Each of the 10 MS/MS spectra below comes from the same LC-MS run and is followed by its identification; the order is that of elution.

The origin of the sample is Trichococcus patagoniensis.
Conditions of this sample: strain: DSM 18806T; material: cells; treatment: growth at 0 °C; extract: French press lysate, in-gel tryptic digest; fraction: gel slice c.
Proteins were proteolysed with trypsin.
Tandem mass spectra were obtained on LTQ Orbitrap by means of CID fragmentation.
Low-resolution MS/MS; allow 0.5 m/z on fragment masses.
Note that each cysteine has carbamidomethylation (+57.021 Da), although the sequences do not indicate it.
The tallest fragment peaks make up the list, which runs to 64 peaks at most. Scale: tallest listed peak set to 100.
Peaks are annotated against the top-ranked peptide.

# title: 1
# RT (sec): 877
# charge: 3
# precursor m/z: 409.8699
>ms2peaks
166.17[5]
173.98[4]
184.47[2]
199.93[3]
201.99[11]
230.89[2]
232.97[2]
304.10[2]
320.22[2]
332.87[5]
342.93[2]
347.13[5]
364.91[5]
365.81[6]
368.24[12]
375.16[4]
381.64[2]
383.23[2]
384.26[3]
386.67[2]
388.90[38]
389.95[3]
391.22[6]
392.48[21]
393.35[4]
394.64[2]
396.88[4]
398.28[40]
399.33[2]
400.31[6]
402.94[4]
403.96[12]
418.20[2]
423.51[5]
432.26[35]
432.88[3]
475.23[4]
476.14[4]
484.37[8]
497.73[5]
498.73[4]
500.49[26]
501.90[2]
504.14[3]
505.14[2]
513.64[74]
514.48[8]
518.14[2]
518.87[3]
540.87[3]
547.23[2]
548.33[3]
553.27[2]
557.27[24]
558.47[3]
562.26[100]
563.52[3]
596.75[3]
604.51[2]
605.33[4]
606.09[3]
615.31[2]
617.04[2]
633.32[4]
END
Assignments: b2 (201.99); y6 2+ (368.24); precursor-H2O 3+ (403.96); y7 2+ (432.26); y8 2+ (513.64); y9 2+ (557.27)
Suggested sequence: NSYQAGFERR
Certainty: almost certain

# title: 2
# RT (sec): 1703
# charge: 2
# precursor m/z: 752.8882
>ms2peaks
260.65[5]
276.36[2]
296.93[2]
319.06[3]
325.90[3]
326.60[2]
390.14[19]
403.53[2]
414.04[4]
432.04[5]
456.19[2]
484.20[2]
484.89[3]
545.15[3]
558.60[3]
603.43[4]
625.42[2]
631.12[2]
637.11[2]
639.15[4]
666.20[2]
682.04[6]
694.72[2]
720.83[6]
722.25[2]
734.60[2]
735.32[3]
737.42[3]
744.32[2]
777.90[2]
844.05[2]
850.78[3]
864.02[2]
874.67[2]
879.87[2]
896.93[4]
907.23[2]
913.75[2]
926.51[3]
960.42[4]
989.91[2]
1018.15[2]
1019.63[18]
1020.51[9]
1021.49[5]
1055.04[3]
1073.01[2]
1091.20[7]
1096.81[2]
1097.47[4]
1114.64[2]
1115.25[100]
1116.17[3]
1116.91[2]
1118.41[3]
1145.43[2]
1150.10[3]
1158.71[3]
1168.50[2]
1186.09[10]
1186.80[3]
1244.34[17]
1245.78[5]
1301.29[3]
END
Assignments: y3 (319.06); b3 (390.14); y4 (432.04); y5 (545.15); b9 (960.42); y11-H2O (1097.47); y11 (1115.25); y11 M+1 (1116.17); y12 (1244.34); b12 (1301.29)
Suggested sequence: M[+15.9949]IEPSSGEILIDGK
Certainty: almost certain

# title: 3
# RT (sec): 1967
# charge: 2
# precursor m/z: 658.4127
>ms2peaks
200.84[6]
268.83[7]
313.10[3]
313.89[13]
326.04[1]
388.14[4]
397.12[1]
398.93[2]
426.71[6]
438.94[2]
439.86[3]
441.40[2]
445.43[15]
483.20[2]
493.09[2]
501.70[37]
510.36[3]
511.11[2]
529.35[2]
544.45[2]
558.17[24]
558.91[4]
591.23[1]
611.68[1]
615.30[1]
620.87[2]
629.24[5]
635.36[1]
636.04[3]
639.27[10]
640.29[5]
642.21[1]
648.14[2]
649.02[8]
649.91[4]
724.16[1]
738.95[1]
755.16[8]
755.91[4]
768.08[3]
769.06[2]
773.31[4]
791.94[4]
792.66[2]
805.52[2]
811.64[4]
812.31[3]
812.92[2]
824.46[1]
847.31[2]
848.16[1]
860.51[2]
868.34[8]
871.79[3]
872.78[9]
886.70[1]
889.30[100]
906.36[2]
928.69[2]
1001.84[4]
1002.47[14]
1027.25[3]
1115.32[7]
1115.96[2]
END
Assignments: b2 (200.84); b3 (313.89); y3 (388.14); y7 2+ (445.43); y4-H2O (483.20); y8 2+ (501.70); y9 2+ (558.17); y5 (629.24); precursor-H2O 2+ (649.02); y7 (889.30); y8 (1002.47)
Suggested sequence: SIILPYKIVNR
Certainty: almost certain

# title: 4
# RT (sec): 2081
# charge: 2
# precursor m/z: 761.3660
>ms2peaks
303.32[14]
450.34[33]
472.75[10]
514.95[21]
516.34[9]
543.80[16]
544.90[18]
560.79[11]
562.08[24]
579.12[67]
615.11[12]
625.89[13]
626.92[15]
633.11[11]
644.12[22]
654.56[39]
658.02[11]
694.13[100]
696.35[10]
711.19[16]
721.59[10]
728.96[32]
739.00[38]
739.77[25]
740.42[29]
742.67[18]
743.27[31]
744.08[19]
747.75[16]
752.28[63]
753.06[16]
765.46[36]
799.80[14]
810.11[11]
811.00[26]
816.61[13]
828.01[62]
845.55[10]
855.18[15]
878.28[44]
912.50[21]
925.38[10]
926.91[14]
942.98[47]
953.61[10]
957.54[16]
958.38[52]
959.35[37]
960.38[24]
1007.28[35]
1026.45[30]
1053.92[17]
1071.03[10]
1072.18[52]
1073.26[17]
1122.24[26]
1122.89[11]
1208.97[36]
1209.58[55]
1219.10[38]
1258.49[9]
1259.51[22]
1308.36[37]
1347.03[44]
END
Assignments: y3 (450.34); b5 (514.95); y4-NH3 or y9 2+ (562.08); y4 (579.12); b6 (644.12); y11 2+ (654.56); y5 (694.13); precursor-H2O 2+ (752.28); y6 (765.46); b8-H2O (810.11); b8 (828.01); y7 (878.28); b9-H2O (925.38); y8 (1007.28); b10 (1072.18); b10 M+1 (1073.26); y9 (1122.24); y10 (1209.58); y11 (1308.36)
Suggested sequence: VNVSDELADEFQR
Certainty: almost certain

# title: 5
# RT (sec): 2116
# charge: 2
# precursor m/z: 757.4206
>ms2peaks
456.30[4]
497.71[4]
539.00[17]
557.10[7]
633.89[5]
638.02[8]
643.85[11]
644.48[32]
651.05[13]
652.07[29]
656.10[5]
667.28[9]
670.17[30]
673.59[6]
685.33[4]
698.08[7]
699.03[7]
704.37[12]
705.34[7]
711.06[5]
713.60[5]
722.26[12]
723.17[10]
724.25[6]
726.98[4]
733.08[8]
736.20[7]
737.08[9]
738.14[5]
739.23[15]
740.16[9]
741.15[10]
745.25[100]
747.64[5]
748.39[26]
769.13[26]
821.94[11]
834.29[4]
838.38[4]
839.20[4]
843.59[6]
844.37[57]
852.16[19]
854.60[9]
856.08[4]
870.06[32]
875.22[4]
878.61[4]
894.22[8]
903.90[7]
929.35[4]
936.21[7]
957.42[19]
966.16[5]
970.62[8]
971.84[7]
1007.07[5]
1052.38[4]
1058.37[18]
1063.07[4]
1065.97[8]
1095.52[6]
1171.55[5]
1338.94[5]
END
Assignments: b5 (456.30); b6-H2O (539.00); b6 (557.10); y5 (644.48); b7 (670.17); y6 (745.25); precursor-H2O 2+ (748.39); b8 (769.13); y7 (844.37); b9 (870.06); y8 (957.42); y9 (1058.37); y10 (1171.55)
Suggested sequence: TGIALTLVTPNEER
Certainty: highly likely

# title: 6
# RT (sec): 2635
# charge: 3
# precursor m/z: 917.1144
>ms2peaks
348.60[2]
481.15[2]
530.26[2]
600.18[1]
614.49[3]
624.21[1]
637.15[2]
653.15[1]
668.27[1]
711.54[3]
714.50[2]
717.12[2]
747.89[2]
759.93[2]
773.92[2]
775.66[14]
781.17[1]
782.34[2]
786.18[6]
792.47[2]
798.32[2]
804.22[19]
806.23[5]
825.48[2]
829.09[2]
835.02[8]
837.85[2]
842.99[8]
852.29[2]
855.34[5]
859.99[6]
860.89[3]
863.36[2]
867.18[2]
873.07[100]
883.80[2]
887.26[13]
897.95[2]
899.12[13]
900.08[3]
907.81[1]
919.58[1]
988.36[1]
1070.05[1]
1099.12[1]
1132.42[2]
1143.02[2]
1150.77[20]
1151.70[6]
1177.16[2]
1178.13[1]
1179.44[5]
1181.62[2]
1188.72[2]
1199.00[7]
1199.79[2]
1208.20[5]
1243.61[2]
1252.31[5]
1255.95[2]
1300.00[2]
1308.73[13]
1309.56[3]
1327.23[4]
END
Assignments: y14 2+ (775.66); b7-H2O (798.32); b16 2+ (842.99); y11-NH3 or b24 2+ (1308.73)
Suggested sequence: CVITDNIVNGIGAPM[+15.9949]LFDEDGKQIN
Certainty: highly likely

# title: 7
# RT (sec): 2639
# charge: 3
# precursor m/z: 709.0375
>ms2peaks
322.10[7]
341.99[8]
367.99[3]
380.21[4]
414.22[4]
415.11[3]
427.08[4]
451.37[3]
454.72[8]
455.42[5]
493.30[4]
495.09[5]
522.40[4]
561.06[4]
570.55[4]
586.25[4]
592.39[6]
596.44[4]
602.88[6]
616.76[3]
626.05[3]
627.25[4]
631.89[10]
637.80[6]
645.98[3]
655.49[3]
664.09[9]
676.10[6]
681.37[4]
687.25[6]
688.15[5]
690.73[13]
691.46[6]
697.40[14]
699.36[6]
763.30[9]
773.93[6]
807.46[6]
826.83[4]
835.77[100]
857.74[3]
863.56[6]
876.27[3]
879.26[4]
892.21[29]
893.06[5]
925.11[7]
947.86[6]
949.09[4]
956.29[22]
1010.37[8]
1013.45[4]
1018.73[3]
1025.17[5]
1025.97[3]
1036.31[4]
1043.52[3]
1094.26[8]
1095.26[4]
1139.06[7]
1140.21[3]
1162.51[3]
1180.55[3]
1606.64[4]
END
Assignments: b4 (455.42); y4 (493.30); b10 2+ (522.40); y10 2+ (592.39); y14 2+ (807.46); y15 2+ (835.77); y16 2+ (892.21); y17 2+ (956.29); y18 2+ (1013.45); b10 (1043.52)
Suggested sequence: VNQIGSLTETFEAIEM[+15.9949]AKK
Certainty: almost certain

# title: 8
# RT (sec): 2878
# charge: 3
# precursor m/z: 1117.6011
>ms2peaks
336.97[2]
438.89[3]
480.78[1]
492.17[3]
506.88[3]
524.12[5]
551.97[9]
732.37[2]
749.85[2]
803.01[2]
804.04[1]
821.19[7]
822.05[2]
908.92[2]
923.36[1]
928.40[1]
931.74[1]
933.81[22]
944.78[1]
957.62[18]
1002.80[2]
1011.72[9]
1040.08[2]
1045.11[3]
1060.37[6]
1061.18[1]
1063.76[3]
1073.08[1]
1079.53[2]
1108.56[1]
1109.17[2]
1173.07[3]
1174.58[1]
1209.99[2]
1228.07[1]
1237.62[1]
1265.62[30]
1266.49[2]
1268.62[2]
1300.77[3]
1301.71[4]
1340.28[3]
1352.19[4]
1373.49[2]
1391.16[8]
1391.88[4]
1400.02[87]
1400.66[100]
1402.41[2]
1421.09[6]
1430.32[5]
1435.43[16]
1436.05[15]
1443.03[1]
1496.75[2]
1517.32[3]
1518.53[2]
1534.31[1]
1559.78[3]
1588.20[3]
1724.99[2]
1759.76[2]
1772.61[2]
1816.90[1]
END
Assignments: y4 (492.17); a5 (524.12); b5 (551.97); b7-H2O (732.37); b8 (821.19); b8 M+1 (822.05); y27 3+ (933.81); y28 3+ (957.62); y29 3+ (1011.72); y22 2+ (1173.07); y24 2+ (1265.62); y27-H2O 2+ (1391.16); y27 2+ (1400.66); b28-H2O 2+ (1421.09); b28 2+ (1430.32); y28 2+ (1435.43); y29 2+ (1517.32); y14 (1559.78); y16 (1759.76)
Suggested sequence: LGFYAPTAGQEASQLGSIAAIDKEDVLLPGYR
Certainty: highly likely

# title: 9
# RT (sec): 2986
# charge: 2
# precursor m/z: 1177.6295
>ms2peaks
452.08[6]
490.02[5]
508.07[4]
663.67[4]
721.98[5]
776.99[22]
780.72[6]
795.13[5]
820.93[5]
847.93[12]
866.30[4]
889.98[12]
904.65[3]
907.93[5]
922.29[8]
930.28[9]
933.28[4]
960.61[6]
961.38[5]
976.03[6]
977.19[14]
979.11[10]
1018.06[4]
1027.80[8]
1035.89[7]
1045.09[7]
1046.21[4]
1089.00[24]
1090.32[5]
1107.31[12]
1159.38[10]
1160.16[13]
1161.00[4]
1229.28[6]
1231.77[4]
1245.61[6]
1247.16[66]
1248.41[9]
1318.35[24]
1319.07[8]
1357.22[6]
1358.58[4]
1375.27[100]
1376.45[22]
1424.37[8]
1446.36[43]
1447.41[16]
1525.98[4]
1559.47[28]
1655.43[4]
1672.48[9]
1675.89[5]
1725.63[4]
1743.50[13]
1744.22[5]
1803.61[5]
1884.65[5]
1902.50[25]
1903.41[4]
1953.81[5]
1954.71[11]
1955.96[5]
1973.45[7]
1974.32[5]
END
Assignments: y4 (452.08); b8 (795.13); y8 (930.28); y19 2+ (977.19); y20 2+ (1027.80); y9 (1045.09); y9 M+1 (1046.21); b12 (1107.31); y10 (1160.16); y10 M+1 (1161.00); y11-H2O (1229.28); y11 (1247.16); y12 (1318.35); y13-H2O (1357.22); y13 (1375.27); y13 M+1 (1376.45); b15 (1424.37); y14 (1446.36); y14 M+1 (1447.41); y15 (1559.47); y16-NH3 (1655.43); y16 (1672.48); y17-H2O (1725.63); y17 (1743.50); b18 (1803.61); b19-H2O (1884.65); b19 (1902.50); b19 M+1 (1903.41); y19 (1953.81)
Suggested sequence: ISVTPIALIAGASDDTDYVAYAK
Certainty: highly likely

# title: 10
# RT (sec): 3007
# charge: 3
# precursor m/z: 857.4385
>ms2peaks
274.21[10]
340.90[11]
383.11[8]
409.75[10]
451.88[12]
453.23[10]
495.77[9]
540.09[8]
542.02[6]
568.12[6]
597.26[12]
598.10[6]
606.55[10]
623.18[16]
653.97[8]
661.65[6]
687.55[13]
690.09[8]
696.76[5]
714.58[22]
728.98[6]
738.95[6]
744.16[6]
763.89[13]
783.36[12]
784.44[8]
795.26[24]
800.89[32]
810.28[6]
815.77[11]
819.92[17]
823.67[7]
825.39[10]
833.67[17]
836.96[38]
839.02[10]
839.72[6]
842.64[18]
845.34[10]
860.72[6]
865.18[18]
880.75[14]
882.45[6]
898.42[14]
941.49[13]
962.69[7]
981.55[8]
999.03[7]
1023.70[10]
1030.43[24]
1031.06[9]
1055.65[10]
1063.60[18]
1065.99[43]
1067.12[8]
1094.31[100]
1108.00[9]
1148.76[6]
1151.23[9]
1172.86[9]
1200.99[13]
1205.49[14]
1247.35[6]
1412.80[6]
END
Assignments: y2 (274.21); b4 (383.11); y19 3+ (687.55); y23 3+ (800.89); b17 2+ (815.77); y15 2+ (836.96); b10 (898.42); y8 (941.49); b11-H2O (981.55); y19 2+ (1030.43); y20 2+ (1065.99); y21 2+ (1094.31); y22 2+ (1151.23); y23 2+ (1200.99)
Suggested sequence: VAVLGAGSWGTALSM[+15.9949]VLDENGHDVR
Certainty: highly likely